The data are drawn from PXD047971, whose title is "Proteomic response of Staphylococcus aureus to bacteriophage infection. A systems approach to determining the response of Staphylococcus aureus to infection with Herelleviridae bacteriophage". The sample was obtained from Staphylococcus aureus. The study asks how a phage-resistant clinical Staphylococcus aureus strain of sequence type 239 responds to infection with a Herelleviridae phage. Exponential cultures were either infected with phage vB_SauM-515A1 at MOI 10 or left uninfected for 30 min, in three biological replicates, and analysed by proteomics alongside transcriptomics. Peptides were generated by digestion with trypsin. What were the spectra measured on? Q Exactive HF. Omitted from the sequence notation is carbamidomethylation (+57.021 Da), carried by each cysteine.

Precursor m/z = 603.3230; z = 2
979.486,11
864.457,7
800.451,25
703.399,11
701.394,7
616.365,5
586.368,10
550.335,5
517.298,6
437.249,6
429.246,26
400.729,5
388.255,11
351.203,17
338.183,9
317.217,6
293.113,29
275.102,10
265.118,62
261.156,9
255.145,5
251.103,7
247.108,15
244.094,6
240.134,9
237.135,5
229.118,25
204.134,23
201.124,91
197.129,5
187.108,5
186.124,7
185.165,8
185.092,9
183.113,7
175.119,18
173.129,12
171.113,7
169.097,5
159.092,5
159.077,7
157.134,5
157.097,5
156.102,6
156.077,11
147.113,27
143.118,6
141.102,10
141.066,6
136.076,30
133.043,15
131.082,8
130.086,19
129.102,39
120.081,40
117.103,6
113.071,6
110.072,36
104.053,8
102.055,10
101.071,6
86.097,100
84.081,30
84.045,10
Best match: EYIPSVEAGLK
Probability correct: 90%
Alternative assignments: EYIPSVEALGK (5%)
Two adjacent residues could be the other way round.
PTMs: none
Molecular formula: C55H88N12O18
Calculated monoisotopic mass: 1204.6340 Da
Precursor error: -2.1 ppm
Organism: Staphylococcus aureus
Assigned peaks for the leading candidate: imm E-H2O = 84.05 | imm K-NH3 = 84.08 | imm L/I = 86.10 | a1 = 102.06 | y1-H2O = 129.10 | y1-NH3 = 130.09 | imm Y = 136.08 | y1 = 147.11 | a2 = 265.12 | b2-H2O = 275.10 | b2 = 293.11 | y3 = 317.22 | y4 = 388.26 | y8²⁺ = 400.73 | y5 = 517.30 | y6 = 616.37 | y7 = 703.40 | y8 = 800.45